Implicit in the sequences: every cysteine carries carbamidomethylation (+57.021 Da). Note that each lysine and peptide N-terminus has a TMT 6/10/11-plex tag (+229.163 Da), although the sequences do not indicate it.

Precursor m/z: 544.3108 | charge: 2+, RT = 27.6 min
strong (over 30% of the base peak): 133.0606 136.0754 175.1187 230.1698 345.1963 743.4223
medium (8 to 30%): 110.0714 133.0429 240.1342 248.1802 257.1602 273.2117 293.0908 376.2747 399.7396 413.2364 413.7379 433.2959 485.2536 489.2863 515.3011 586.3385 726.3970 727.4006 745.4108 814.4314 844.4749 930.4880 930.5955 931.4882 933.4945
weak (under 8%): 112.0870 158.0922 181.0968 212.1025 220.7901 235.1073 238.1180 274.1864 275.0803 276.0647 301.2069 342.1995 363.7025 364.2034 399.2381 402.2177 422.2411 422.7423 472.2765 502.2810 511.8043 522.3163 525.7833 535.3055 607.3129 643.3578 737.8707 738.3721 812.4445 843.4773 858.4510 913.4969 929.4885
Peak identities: 175.12 is y(1); 274.19 is y(2); 502.28 is y(4); 743.42 is y(7); 345.20 is b(1); 402.22 is b(2); 515.30 is b(3); 586.34 is b(4); 814.43 is b(6); 913.50 is b(7); 158.09 is y(1)-NH3; 257.16 is y(2)-NH3; 485.25 is y(4)-NH3; 726.40 is y(7)-NH3; 363.70 is y(7)-NH3++; 535.31 is parent-H2O++; 112.09 is Imm-R-NH3; 230.17 is intact tag
Rank 1: N(deam)GIAPMVR [99%]
Modified residues: deamidation on N1
Formula: C44[13C]4H83N12[15N]O13S
Matched intensity: 46%
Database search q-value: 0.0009
Source protein: Sulfite reductase (tusE, A0A6P1ZFL0)
Taxon: Oceanidesulfovibrio marinus
Observed mass: 1086.607 Da
Order not fixed by the main ion series: P5-M6

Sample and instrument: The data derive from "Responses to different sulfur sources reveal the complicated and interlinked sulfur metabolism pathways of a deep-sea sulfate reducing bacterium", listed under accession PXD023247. The biological source of the sample is Oceanidesulfovibrio marinus. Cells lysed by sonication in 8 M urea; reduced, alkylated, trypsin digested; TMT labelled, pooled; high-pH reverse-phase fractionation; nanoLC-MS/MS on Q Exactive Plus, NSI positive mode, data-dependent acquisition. The sample: run type: fraction series; strain: CS1; material: cells. Protease used: trypsin. Note that the data were acquired on Q Exactive Plus with HCD fragmentation.